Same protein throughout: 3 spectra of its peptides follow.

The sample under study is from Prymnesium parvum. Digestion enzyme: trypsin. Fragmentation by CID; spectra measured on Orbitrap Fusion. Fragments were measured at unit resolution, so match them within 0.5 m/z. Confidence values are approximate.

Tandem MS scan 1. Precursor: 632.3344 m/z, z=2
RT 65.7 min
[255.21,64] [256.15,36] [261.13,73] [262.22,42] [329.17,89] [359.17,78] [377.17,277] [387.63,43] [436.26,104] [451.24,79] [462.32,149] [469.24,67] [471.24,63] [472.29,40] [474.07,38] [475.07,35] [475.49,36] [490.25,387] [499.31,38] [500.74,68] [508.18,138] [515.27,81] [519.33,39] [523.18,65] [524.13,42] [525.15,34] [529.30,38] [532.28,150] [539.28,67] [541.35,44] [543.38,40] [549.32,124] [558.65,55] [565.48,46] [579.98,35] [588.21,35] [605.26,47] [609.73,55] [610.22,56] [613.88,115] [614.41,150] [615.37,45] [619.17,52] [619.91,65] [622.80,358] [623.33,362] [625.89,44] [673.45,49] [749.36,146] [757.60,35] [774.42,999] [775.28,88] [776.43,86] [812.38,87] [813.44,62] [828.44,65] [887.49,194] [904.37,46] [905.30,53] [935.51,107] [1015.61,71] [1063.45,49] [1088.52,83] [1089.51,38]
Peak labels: 436.26: y4 | 549.32: y5 +L | 774.42: y7 +PQ | 887.49: y8 +L | 1015.61: y9 +Q | 508.18: y9++ | 377.17: b3 +FTQ | 490.25: b4 +L | 828.44: b7 +PQL | 1089.51: b10 +SSS | 532.28: y5-NH3 | 359.17: b3-H2O | 462.32: a4 | 623.33: precursor-H2O++ | 775.28: y7 M+1
Likeliest peptide: FTQLPQLSSSR, 99%

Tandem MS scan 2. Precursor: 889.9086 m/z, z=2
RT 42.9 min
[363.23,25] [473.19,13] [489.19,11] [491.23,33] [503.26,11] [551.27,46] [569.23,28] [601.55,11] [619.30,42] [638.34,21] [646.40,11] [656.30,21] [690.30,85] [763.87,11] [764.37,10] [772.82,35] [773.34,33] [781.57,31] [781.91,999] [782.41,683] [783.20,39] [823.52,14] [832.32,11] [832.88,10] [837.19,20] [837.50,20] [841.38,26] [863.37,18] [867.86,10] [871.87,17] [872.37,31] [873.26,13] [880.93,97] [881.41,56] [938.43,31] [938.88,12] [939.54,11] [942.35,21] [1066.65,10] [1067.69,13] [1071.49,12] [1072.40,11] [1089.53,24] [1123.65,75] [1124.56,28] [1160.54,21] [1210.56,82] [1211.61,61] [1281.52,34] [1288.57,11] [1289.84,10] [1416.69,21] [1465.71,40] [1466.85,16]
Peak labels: 363.23: y3 +SEK | 491.23: y4 +Q | 619.30: y5 +Q | 690.30: y6 +A | 837.50: y7 +F | 938.43: y8 +T | 1123.65: y10 +GQ | 1210.56: y11 +S | 1281.52: y12 +A | 1465.71: y14 +PS | 781.91: y15++ +P | 569.23: b6 | 656.30: b7 +S | 841.38: b9 +GQ | 942.35: b10 +T | 1089.53: b11 +F | 1160.54: b12 +A | 1288.57: b13 +Q | 1416.69: b14 +Q | 772.82: y15-H2O++ | 551.27: b6-H2O | 638.34: b7-H2O | 1071.49: b11-H2O | 880.93: precursor-H2O++ | 1124.56: y10 M+1 | 1211.61: y11 M+1 | 1466.85: y14 M+1
Likeliest peptide: DTPPSASGQTFAQQSEK, 99%

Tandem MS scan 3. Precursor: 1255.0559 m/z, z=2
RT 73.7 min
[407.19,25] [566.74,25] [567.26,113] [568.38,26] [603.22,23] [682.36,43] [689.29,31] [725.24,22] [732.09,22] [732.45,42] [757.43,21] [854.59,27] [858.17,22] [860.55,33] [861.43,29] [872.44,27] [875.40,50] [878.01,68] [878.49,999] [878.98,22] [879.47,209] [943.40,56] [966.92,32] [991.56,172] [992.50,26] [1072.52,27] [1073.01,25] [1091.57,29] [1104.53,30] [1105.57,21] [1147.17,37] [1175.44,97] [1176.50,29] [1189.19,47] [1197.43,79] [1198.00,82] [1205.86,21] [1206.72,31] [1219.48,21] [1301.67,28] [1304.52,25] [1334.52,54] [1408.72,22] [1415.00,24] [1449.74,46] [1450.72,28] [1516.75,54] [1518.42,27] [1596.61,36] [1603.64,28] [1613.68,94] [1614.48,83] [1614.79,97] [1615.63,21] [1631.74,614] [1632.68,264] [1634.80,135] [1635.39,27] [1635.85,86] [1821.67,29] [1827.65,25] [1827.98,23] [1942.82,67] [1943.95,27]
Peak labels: 567.26: y4 | 682.36: y5 +D | 878.49: y7 +PV | 991.56: y8 +I | 1104.53: y9 +L | 1449.74: y12 +DET | 1634.80: y14 +GK | 1147.17: y20++ | 1198.00: y21++ +T | 689.29: b6 | 1175.44: b11 | 1304.52: b12 +E | 1631.74: b15 +TLI | 1827.98: b17 +PV | 1942.82: b18 +D | 858.17: b8-NH3 | 1613.68: b15-H2O | 568.38: y4 M+1 | 992.50: y8 M+1 | 1105.57: y9 M+1 | 1176.50: b11 M+1 | 1450.72: y12 M+1 | 1614.48: b15-H2O M+1 | 1632.68: b15 M+1 | 1943.95: b18 M+1
Likeliest peptide: DTNNDEADGKDETLIPVDYQEK, 99%

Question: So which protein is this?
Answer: Peptidase C14 caspase domain-containing protein (AB1Y20_017127, A0AB34IBU0).

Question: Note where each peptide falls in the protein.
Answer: DTPPSASGQTFAQQSEK (32-48), FTQLPQLSSSR (124-134), DTNNDEADGKDETLIPVDYQEK (241-262).

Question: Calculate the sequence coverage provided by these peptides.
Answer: The covered part amounts to 50 of 379 residues (13%).